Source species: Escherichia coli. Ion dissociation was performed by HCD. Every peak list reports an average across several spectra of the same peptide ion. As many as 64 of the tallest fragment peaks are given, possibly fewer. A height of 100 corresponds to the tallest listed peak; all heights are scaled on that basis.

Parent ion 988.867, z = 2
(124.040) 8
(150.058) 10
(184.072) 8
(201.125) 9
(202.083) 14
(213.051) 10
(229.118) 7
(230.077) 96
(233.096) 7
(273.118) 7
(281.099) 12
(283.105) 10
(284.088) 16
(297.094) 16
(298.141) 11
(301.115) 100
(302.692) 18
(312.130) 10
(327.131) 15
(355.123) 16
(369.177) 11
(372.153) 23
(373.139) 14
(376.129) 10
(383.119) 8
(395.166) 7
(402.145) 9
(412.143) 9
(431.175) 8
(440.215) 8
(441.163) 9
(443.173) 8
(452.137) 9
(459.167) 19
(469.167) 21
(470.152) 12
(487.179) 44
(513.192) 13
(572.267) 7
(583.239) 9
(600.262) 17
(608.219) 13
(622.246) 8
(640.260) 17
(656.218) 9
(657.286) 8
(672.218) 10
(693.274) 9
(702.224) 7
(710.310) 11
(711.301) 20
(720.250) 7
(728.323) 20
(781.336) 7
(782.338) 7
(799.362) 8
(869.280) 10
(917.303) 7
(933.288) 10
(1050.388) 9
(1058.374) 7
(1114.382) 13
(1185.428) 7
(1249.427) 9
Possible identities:
1. NDAADLGAAGGM[+15.9949]GGM[+15.9949]GGM[+15.9949]GGMM (prob. 45%)
2. NDAADLGAAGGM[+15.9949]GGM[+15.9949]GGMGGM[+15.9949]M (prob. 30%)
3. NDAADLGAAGGM[+15.9949]GGMGGM[+15.9949]GGM[+15.9949]M (prob. 10%)
4. NDAADLGAAGGM[+15.9949]GGM[+15.9949]GGMGGMM[+15.9949] (prob. 5%)
Protein match: Chaperonin GroEL (groEL, P0A6F5); Position in protein: 527-548; Protein's organism: Escherichia coli
Peak labels (best match):
  150.058 y1
  201.125 internal DL-CO
  202.083 a2
  213.051 b2-NH3
  229.118 internal DL
  230.077 b2
  273.118 a3
  281.099 y2
  283.105 b3-H2O
  284.088 b3-NH3
  301.115 b3
  355.123 b4-NH3
  372.153 b4
  373.139 internal DAAD
  469.167 b5-H2O
  470.152 b5-NH3
  487.179 b5
  572.267 a6
  583.239 b6-NH3
  600.262 b6
  640.260 b7-NH3
  656.218 y7
  657.286 b7
  710.310 b8-H2O
  711.301 b8-NH3
  728.323 b8
  782.338 b9-NH3
  799.362 b9
  917.303 y10
  1114.382 y13-CH4SO
  1185.428 y14-CH4SO
  1249.427 y14